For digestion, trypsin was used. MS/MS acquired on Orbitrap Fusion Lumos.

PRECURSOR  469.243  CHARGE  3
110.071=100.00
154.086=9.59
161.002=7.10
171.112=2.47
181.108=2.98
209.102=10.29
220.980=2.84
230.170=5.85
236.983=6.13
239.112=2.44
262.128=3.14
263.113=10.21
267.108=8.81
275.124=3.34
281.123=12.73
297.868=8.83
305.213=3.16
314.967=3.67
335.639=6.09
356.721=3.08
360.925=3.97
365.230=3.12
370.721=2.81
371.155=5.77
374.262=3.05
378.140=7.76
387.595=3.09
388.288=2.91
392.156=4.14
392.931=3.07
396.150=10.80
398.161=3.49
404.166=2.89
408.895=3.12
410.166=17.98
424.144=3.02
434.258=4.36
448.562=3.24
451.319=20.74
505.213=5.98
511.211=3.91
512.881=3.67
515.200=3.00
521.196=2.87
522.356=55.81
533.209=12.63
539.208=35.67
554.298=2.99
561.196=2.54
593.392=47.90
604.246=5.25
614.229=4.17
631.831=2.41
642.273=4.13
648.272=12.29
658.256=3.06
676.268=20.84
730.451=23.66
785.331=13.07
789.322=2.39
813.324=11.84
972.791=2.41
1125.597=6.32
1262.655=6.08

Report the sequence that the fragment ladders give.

The precursor sits at m/z 469.243 with charge 3+, so the neutral mass is 1404.707 Da.

y ladder, read from the C-terminal end, beginning with water plus a proton (19.018):
y1 451.319: +432.301 = K(+304.21)
y2 522.356: +71.037 = A
y3 593.392: +71.036 = A
y4 730.451: +137.059 = H
y? 1125.597: +395.146 = a gap that this step does not resolve
y? 1262.655: +137.058 = H
Last y -> MH+ (whole peptide): 143.06 = T with the terminal +42.01

b ladder (N-terminus first), start = proton (1.007):
b? 281.123: +280.116 = a gap that this step does not resolve
b? 410.166: +129.043 = E
b? 539.208: +129.042 = E
b? 676.268: +137.060 = H
b? 813.324: +137.056 = H
Gap between the last b ion and the whole peptide (MH+, less water): 574.38 = a gap that this step does not resolve

The assignment is (ac)-THEEHHAAK(tmtpro), and calculation gives its mass as 1404.707 Da.

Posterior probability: 0.99
Ion assignments: Imm-H at 110.071 | internal HA-28 at 181.108 | internal HA at 209.102 | internal HE-28 at 239.112 | b2-18 at 263.113 | internal HE at 267.108 | internal HH at 275.124 | b2 at 281.123 | tag ion at 305.213 | internal HEE-18 at 378.140 | b3-18 at 392.156 | internal HEE at 396.150 | b6-18^2 at 398.161 | internal EHH at 404.166 | b3 at 410.166 | y5^2 at 434.258 | y1 at 451.319 | a4 at 511.211 | b4-18 at 521.196 | y2 at 522.356 | internal HEEH at 533.209 | b4 at 539.208 | y7-18^2 at 554.298 | y3 at 593.392 | y8^2 at 631.831 | a5 at 648.272 | b5-18 at 658.256 | b5 at 676.268 | y4 at 730.451 | a6 at 785.331 | b6 at 813.324 | y7 at 1125.597 | y8 at 1262.655